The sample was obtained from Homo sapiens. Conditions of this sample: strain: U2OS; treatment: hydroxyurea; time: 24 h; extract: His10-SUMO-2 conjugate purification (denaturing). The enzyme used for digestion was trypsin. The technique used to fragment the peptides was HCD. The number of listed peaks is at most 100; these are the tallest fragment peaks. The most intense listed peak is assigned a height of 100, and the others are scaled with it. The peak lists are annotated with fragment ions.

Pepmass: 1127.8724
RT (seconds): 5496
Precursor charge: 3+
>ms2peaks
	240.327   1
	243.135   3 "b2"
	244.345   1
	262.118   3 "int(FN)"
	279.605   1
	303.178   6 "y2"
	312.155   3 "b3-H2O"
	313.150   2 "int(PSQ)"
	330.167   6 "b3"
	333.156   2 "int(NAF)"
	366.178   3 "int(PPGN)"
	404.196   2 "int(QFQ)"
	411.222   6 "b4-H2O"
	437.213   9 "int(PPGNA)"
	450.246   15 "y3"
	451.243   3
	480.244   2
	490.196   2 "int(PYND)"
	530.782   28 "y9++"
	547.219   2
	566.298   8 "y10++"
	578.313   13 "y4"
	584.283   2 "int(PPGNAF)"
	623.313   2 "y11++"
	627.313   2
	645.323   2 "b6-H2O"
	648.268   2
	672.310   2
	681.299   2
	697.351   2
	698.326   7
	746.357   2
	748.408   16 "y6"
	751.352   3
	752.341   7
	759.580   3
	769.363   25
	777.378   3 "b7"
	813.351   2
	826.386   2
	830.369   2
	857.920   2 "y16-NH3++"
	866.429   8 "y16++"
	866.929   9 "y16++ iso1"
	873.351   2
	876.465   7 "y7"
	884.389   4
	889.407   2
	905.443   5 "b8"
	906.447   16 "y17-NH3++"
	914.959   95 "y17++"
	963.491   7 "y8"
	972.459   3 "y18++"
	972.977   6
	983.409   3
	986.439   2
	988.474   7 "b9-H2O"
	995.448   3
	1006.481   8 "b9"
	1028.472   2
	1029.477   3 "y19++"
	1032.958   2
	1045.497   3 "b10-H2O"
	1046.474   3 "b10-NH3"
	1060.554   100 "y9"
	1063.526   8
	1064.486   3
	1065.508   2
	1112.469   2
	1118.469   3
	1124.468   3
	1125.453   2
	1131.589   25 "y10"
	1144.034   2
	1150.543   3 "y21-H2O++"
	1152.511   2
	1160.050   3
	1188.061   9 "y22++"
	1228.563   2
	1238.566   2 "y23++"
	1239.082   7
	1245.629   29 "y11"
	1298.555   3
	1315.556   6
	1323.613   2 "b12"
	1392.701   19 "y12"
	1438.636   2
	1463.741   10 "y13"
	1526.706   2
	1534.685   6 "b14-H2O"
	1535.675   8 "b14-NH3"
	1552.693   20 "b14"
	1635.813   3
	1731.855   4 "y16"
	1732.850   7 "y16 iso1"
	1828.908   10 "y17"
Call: LESVSFNQTGPYNDPPGNAFNAPSQGLQFQR selected as M+1 (probable)
Modified residues: none
Formula: C149H218N42O49
Monoisotopic mass: 3379.5858 Da
Matched intensity: 78%